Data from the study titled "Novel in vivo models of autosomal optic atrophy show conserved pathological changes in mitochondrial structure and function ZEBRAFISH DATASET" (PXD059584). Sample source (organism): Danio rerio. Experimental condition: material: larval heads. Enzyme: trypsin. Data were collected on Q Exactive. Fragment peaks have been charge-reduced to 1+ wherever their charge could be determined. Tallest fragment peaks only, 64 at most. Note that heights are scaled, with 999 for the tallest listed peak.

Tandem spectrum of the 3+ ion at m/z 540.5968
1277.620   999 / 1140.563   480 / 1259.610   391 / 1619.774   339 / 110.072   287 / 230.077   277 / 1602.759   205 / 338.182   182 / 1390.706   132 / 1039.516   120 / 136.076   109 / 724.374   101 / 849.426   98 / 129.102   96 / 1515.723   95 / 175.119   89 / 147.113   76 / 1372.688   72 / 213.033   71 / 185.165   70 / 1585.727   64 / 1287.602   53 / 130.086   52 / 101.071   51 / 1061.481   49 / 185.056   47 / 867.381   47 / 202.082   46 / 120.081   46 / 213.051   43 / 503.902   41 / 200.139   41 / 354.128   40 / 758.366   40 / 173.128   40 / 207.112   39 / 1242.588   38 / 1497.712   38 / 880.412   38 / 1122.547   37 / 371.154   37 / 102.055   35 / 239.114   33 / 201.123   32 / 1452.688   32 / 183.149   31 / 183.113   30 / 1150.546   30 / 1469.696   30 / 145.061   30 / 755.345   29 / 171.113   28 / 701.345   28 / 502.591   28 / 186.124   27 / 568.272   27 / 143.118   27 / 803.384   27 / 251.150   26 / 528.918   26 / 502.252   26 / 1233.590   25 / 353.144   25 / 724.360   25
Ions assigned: 1277.620 is y10 | 1140.563 is y9 | 1259.610 is y10-H2O | 1619.774 is precursor | 110.072 is immonium H | 230.077 is b2 | 338.182 is y2 | 1390.706 is y11 | 1039.516 is y8 | 136.076 is immonium Y | 724.374 is y5 | 175.119 is y1 | 1372.688 is y11-H2O | 202.082 is a2 | 213.051 is b2-NH3 | 173.128 is int. SI-CO | 1122.547 is y9-H2O | 102.055 is immonium E | 239.114 is int. HT | 201.123 is int. SI | 183.113 is int. SI-H2O | 502.591 is y12+++ isotope | 568.272 is y4 | 251.150 is int. IH | 502.252 is y12+++
Interpretation: DNIHTSIDRTEYR (99%)
Mods: none
Error: -0.8 ppm
Cleavages seen: 9 of 12
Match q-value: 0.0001
Protein match: Titin isoform X1 (ttn.2, A0AC58GHF7)
Residues: 11682-11694
Neutral mass: 1618.769 Da